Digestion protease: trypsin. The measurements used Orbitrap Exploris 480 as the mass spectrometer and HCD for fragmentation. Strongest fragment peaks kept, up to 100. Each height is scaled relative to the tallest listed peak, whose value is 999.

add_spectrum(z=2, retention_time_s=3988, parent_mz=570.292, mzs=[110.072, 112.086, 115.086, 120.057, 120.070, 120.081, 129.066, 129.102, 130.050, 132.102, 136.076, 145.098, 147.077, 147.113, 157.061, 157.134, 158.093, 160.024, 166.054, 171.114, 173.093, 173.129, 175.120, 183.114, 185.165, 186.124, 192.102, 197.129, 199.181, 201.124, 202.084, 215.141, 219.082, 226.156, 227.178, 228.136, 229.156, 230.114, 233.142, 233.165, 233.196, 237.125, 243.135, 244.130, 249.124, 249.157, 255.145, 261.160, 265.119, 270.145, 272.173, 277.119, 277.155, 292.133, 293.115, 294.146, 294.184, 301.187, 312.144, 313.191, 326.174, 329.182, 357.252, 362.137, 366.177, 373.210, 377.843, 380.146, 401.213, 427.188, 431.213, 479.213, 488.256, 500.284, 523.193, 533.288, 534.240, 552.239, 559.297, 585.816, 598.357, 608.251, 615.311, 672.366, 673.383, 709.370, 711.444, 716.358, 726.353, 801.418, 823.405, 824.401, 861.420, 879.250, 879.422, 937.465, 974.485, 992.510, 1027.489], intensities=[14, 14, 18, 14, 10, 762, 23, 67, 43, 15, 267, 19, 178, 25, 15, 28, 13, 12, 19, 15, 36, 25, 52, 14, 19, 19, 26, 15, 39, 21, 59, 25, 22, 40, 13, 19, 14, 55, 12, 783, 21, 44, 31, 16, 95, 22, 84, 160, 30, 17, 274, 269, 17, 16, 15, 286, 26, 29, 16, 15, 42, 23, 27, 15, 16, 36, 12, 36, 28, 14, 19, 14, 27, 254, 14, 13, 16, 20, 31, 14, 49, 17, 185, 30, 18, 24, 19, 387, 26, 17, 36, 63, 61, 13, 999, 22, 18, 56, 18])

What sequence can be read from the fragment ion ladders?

A precursor at m/z 570.292 with charge 2+ means a neutral mass of 1138.569 Da.

The y-ion series, read from the C-terminus, with a start of 19.018 (water plus a proton):
y1 175.120: +156.102 = R
y2 272.173: +97.053 = P
y3 401.213: +129.040 = E
y4 500.284: +99.071 = V
y5 615.311: +115.027 = D
y6 716.358: +101.047 = T
y7 879.422: +163.064 = Y
y8 992.510: +113.088 = L/I
The last y ion falls 147.07 short of MH+, which corresponds to F

It matches FIYTDVEPR, which is 1138.566 Da by calculation. These steps cannot tell L from I.

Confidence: 99%
Annotated peaks:
175.120: y1
272.173: y2
401.213: y3
500.284: y4
615.311: y5
716.358: y6
879.422: y7
992.510: y8
261.160: b2
158.093: y1-NH3
255.145: y2-NH3
861.420: y7-H2O
431.213: y7-H2O²⁺
233.165: a2
237.125: internal YT-CO
265.119: internal YT
277.155: internal IY
326.174: internal VEP
362.137: internal YTD-H2O
380.146: internal YTD
479.213: internal YTDV
112.086: imm(R-NH3)
120.081: imm(F)
136.076: imm(Y)